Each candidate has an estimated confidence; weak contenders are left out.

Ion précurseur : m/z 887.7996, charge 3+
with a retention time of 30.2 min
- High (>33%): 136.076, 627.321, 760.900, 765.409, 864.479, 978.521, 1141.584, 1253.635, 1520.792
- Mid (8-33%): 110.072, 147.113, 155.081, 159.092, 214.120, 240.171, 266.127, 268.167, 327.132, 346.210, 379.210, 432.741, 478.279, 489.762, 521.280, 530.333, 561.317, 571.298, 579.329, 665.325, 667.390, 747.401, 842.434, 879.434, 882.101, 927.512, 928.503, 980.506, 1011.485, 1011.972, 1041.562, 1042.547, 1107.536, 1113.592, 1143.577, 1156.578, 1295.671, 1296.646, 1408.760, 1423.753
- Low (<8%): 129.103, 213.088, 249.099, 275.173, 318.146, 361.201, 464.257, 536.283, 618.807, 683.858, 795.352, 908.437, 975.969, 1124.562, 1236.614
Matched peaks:
- 147.113: y(1)
- 275.173: y(2)
- 346.210: y(3)
- 530.333: y(5)
- 667.390: y(6)
- 927.512: y(8)
- 464.257: y(8)^2
- 1041.562: y(9)
- 521.280: y(9)^2
- 1156.578: y(10)
- 1253.635: y(11)
- 627.321: y(11)^2
- 683.858: y(12)^2
- 1423.753: y(13)
- 1520.792: y(14)
- 760.900: y(14)^2
- 842.434: y(15)^2
- 266.127: b(2)
- 379.210: b(3)
- 478.279: b(4)
- 579.329: b(5)
- 765.409: b(6)
- 864.479: b(7)
- 432.741: b(7)^2
- 978.521: b(8)
- 489.762: b(8)^2
- 1141.584: b(9)
- 571.298: b(9)^2
- 1295.671: b(11)
- 1408.760: b(12)
- 129.103: y(1)-H2O
- 1236.614: y(11)-NH3
- 618.807: y(11)-NH3^2
- 249.099: b(2)-NH3
- 361.201: b(3)-H2O
- 561.317: b(5)-H2O
- 747.401: b(6)-H2O
- 1124.562: b(9)-NH3
- 1113.592: a(9)
- 155.081: internal PG
- 213.088: internal PD
- 214.120: internal VN
- 268.167: internal PGL
- 318.146: internal YPG
- 327.132: internal PDN
- 110.072: imm(H)
- 136.076: imm(Y)
- 159.092: imm(W)
Plausible peptides:
1) HQLVTWVNYPGLPDNPYHALAQK, probability 99%
Modified residues: none
Error: +10.1 ppm
Matched intensity: 86%
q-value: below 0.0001
From protein: O-succinylhomoserine sulfhydrylase (DEACI_1036, A0A8S0VW37)
Protein positions: 312-334
Protein's organism: Acididesulfobacillus acetoxydans
Precursor neutral mass: 2660.377 Da
Order taken from the database: H1-Q2, P16-Y17, A19-L20

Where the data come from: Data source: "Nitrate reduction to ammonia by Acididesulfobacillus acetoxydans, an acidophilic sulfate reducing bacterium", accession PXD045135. Sample: Acididesulfobacillus acetoxydans. Conditions of this sample: strain: DSM 29876; material: cells; medium: anoxic basal medium with glycerol and yeast extract; time: mid-exponential phase; treatment: nitrate as electron acceptor (20 mM nitrate). Enzyme used for proteolysis: trypsin. MS instrument: Orbitrap Exploris 480 | fragmentation: HCD.